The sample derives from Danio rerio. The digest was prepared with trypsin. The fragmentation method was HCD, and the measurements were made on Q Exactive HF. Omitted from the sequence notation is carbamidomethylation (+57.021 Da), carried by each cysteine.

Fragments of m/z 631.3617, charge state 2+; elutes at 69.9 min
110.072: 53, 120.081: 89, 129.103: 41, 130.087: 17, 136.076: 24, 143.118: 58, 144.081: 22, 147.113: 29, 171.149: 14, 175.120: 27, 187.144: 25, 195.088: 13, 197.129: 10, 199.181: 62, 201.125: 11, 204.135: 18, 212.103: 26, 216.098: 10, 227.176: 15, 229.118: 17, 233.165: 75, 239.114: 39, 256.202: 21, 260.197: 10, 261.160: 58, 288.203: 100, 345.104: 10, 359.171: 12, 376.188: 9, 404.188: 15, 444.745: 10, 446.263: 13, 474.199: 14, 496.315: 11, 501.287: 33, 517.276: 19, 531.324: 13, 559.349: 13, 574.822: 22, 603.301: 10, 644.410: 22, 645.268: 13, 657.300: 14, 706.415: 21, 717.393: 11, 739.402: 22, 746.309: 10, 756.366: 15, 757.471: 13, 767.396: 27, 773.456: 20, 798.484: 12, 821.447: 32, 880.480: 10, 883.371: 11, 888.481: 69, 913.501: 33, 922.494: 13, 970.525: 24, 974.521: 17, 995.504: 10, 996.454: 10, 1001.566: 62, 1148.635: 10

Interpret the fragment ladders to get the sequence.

Neutral precursor mass: 1260.709 Da, from m/z 631.3617 at charge 2+.

From the C-terminus, the y series, with water plus one proton (19.018) as its origin:
y1 175.120: +156.102 = R
y2 288.203: +113.083 = L/I
y4 531.324: +243.121 = perhaps D + K, or R + S (order unknown)
y5 644.410: +113.086 = L/I
y6 773.456: +129.046 = E
y7 888.481: +115.025 = D
y8 1001.566: +113.085 = L/I
y9 1148.635: +147.069 = F
Difference between MH+ and the last y ion: 113.08 = L/I

b ladder, read from the N-terminal end, beginning with a proton (1.007):
b2 261.160: +260.153 = perhaps F + L/I (order unknown)
b(n) 974.521: +713.361 = a gap, left open
(MH+ - H2O) less the final b ion: 269.18 = perhaps L/I + R (order unknown)

Together the steps give LFLDEL(243.121 Da)LR, with each open stretch written as its mass. L stands for leucine or isoleucine, which have the same mass.

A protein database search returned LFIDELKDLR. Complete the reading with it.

The gap of 243.121 is KD, calculated 243.122.
Total: 1260.708 Da calculated, 1260.709 Da from the precursor.

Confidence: 99%
Peaks accounted for:
* 120.08 = imm(F)
* 175.12 = y1
* 233.17 = a2
* 261.16 = b2
* 288.20 = y2
* 376.19 = int(FID)
* 444.75 = y7(2+)
* 501.29 = y8(2+)
* 531.32 = y4
* 574.82 = y9(2+)
* 644.41 = y5
* 773.46 = y6
* 888.48 = y7
* 974.52 = b8
* 1001.57 = y8
* 1148.64 = y9
Apparently also in the isolation window: LNEHYVNTTDFLDAIK/3 at m/z 631.65, with y1 147.11, y2 260.20, y4 446.26, y5 559.35, b5 657.30, y6 706.42, b6 756.37, y7 821.45, y8 922.49